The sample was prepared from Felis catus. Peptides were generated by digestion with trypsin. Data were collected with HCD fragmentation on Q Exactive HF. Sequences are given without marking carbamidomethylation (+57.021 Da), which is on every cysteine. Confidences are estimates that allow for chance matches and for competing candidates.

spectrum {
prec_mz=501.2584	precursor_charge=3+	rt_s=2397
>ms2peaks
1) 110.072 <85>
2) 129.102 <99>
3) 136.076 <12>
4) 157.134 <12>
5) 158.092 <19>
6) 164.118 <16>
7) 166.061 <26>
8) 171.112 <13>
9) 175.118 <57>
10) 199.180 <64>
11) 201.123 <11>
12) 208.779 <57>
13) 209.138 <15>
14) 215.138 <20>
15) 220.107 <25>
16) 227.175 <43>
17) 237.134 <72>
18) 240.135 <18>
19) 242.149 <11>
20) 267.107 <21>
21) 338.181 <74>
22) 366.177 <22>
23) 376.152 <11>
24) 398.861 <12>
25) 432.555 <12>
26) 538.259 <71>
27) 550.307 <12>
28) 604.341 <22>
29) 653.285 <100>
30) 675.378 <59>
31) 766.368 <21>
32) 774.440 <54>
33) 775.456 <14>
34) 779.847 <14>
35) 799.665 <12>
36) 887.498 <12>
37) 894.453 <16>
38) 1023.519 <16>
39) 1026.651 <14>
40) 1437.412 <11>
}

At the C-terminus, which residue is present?
Arginine, i.e. R.

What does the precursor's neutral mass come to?
M = (m/z − 1.00728) × 3 = 1500.753 Da.

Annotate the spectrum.
ion	m/z
y(1)+	175.118
y(2)+	338.181
y(4)+	538.259
y(5)+	653.285
y(6)+	766.368
y(7)+	894.453
y(8)+	1023.519
b(2)+	237.134
b(3)+	366.177
b(4)++	240.135
y(1)-NH3+	158.092
a(2)+	209.138
HE internal	267.107
imm(H)	110.072
imm(Y)	136.076

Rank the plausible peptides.
- VHELEKLDAEYR (0.99)

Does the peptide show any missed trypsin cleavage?
1 left uncut: after K6.

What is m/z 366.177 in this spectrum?
You are looking at b(3)+ at m/z 366.177, which corresponds to the first 3 residues (VHE), charge 1+.

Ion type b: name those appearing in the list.
b2, b3 and b4.

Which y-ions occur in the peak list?
y1, y2, y4, y5, y6, y7 and y8.